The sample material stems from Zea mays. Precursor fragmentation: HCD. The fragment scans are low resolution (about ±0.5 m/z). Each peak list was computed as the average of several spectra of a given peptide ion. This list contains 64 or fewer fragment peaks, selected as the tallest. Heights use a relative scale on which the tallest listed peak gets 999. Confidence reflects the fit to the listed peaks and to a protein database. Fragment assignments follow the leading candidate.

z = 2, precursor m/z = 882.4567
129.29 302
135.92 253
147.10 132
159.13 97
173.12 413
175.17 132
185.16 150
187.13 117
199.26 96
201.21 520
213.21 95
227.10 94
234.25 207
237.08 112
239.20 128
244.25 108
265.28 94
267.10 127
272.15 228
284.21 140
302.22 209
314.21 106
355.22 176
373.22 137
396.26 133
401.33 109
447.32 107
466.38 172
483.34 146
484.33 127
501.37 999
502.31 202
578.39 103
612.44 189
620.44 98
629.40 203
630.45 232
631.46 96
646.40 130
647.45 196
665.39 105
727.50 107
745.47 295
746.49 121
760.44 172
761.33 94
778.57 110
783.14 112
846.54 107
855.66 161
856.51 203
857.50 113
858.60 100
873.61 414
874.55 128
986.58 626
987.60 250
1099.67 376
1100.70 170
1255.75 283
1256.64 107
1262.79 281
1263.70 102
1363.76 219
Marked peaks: 129.29 = y1-18, 147.10 = y1, 173.12 = a2, 201.21 = b2, 234.25 = y2, 244.25 = a3, 272.15 = b3, 373.22 = a4, 401.33 = b4, 483.34 = y5-18, 501.37 = y5, 502.31 = b5, 612.44 = y6-18, 630.45 = y6, 631.46 = y6 M+1, 647.45 = b6-18, 665.39 = b6, 745.47 = y7, 746.49 = y7 M+1, 760.44 = b7-18, 761.33 = b7-18 M+1, 778.57 = b7, 856.51 = y8-17, 857.50 = y8-17 M+1, 986.58 = y9, 987.60 = y9 M+1, 1099.67 = y10, 1100.70 = y10 M+1, 1262.79 = y11, 1363.76 = y12
Ranked matches:
#1 SLAETYLLQDEPGLSK (very high)
Mods: none
Elemental formula: C78H126N18O28
Calculated mass: 1762.8989 Da
Explained intensity: 60%
Backbone bonds with an ion: 11 of 15